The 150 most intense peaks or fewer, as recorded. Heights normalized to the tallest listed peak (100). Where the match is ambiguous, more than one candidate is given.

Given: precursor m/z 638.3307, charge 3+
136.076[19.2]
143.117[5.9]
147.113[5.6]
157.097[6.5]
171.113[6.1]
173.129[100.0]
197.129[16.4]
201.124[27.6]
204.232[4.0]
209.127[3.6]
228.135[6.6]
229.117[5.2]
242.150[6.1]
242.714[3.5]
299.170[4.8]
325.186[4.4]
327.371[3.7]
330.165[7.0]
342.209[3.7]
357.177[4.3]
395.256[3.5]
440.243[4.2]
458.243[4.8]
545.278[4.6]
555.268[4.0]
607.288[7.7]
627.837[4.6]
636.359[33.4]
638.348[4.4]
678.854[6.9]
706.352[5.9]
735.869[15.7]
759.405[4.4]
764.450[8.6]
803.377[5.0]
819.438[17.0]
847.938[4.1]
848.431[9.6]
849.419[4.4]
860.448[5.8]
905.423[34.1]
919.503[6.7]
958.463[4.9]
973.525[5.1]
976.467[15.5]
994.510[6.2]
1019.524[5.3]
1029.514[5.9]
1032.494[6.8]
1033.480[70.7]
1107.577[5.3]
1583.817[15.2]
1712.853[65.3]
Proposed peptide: TVELDTFLDDKPVQHR (confident, 99%)
Formula: C84H133N23O28
Calculated mass: 1911.9690 Da
Precursor error: +0.6 ppm
Share of listed intensity explained: 52%
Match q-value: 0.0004
Protein's organism: Nematostella vectensis
Precursor neutral mass: 1911.970 Da
Peak annotations: y(3)+ at 440.243; y(5)+ at 636.359; y(6)+ at 764.450; y(8)+ at 994.510; y(9)+ at 1107.577; y(10)++ at 627.837; y(12)++ at 735.869; y(13)+ at 1583.817; y(14)+ at 1712.853; b(2)+ at 201.124; b(3)+ at 330.165; y(14)-H2O++ at 847.938; y(14)-NH3++ at 848.431; a(2)+ at 173.129; internal-PV at 197.129; internal-VQ at 228.135; internal-VE at 229.117; internal-PVQ at 325.186

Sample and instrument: Species sampled: Nematostella vectensis. Enzyme: trypsin. The mass spectrometer used for acquisition was Q Exactive. Processing: isotope clusters collapsed and converted to charge 1; other peaks left as measured.